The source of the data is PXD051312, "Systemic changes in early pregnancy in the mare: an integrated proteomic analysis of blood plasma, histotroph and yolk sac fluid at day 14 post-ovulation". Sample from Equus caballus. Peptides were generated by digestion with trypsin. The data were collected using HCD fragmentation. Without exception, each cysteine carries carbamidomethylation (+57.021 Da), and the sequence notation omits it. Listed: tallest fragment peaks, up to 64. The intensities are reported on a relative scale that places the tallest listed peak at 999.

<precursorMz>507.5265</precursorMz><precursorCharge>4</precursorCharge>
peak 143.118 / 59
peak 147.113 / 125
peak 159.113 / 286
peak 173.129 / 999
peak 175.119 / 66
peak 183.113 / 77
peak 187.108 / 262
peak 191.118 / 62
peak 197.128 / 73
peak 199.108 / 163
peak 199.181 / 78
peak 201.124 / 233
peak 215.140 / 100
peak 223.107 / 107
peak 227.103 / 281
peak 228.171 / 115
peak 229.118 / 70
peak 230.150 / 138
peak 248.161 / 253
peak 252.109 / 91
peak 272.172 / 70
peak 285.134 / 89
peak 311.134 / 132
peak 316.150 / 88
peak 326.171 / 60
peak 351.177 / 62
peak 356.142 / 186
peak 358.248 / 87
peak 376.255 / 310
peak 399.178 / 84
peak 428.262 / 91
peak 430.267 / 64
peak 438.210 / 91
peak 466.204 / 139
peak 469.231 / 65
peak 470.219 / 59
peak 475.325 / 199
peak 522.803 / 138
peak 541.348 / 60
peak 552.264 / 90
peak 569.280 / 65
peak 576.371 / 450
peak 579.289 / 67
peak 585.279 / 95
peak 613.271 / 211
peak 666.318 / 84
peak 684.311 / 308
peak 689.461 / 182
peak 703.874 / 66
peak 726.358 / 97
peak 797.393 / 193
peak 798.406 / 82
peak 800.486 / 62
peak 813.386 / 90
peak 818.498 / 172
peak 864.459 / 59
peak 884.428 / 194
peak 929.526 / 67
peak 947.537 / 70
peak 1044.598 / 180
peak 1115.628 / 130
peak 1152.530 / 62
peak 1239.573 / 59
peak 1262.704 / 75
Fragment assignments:
147.11: y1
248.16: y2
376.26: y3
475.33: y4
159.11: y4+++
576.37: y5
689.46: y6
818.50: y7
947.54: y8
1044.60: y9
522.80: y9++
1115.63: y10
1262.70: y11
864.46: y15++
187.11: b2
726.36: b13++
230.15: y2-H2O
358.25: y3-H2O
800.49: y7-H2O
929.53: y8-H2O
316.15: int. SLD
351.18: int. VNH
356.14: int. PEE
399.18: int. NHF
430.27: int. TVKT
466.20: int. DVNH
469.23: int. PEEL
Call: VSLDVNHFAPEELTVKTK
Confidence: 99%
PTMs: none; Monoisotopic mass: 2026.0735 Da; Bonds covered: 13 of 17; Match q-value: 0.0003; Taxon: Equus caballus; Neutral mass: 2026.077 Da; Order taken from the database: V1-S2, D4-H7